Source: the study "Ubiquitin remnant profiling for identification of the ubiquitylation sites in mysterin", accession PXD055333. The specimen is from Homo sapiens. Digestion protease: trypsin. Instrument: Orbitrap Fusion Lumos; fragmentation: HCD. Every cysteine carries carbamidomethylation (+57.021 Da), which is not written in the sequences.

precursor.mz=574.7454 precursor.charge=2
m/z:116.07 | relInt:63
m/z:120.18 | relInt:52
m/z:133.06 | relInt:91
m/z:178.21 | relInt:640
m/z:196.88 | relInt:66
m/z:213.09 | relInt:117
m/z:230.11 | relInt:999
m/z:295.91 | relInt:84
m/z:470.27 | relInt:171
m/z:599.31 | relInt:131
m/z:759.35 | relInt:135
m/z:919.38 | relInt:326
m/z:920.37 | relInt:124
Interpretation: K[GG]GAVECCPN, probability 0.99
Mods: a diglycine remnant of ubiquitin on K1
Error: +1.1 ppm
Intensity explained: 66%
Protein's organism: Homo sapiens
Specificity: one end was not made by the enzyme
Ion assignments:
m/z:116.07 | relInt:63 | label:?
m/z:120.18 | relInt:52 | label:?
m/z:133.06 | relInt:91 | label:y1
m/z:178.21 | relInt:640 | label:?
m/z:196.88 | relInt:66 | label:?
m/z:213.09 | relInt:117 | label:y2-NH3
m/z:230.11 | relInt:999 | label:y2
m/z:295.91 | relInt:84 | label:?
m/z:470.27 | relInt:171 | label:b4
m/z:599.31 | relInt:131 | label:b5
m/z:759.35 | relInt:135 | label:b6
m/z:919.38 | relInt:326 | label:b7
m/z:920.37 | relInt:124 | label:?